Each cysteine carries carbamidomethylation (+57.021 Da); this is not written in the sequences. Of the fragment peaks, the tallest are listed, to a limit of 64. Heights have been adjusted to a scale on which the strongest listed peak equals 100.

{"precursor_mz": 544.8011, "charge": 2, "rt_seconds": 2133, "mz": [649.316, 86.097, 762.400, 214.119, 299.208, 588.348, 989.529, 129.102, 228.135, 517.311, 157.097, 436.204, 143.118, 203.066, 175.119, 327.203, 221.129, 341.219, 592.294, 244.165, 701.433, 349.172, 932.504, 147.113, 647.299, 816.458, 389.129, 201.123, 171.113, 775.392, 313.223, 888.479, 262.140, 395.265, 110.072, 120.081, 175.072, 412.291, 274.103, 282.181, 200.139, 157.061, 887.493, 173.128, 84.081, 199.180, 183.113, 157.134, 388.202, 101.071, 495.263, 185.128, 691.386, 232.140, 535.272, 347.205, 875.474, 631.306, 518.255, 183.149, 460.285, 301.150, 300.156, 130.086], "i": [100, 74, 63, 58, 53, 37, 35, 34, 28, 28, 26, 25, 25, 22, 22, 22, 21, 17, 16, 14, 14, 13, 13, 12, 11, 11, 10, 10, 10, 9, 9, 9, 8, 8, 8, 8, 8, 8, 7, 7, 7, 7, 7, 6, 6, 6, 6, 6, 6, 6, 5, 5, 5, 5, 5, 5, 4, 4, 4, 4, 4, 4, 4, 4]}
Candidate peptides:
1. VGGLLGGVSSDK: 99%
Mods: none
Taxon: Frankia alni
Neutral mass: 1087.588 Da
Ion assignments:
  649.316 y7
  86.097 immonium L/I
  762.400 y8
  214.119 b3
  299.208 a4
  989.529 y11
  129.102 a2
  228.135 GGL internal
  157.097 b2
  436.204 y4
  143.118 GL-CO internal
  327.203 b4
  341.219 GGLL internal
  592.294 y6
  349.172 y3
  932.504 y10
  147.113 y1
  171.113 GL internal
  262.140 y2
  175.072 SS internal
  157.061 SS-H2O internal
  84.081 immonium K-NH3
  495.263 y11++
  535.272 y5
  631.306 y7-H2O
  301.150 GGVS internal
  130.086 y1-NH3
Looks chimeric with: SDADLAGLTAR (2+), giving y1 175.119, b2 203.066, b3 274.103, y3 347.205, b4 389.129, y4 460.285, y5 517.311, y6 588.348, y7 701.433, y8 816.458, y9 887.493

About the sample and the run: The sample comes from Frankia alni ACN14a. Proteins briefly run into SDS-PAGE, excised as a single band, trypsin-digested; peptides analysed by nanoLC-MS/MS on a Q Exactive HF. Sample details: strain: ACN14a. Digested with trypsin.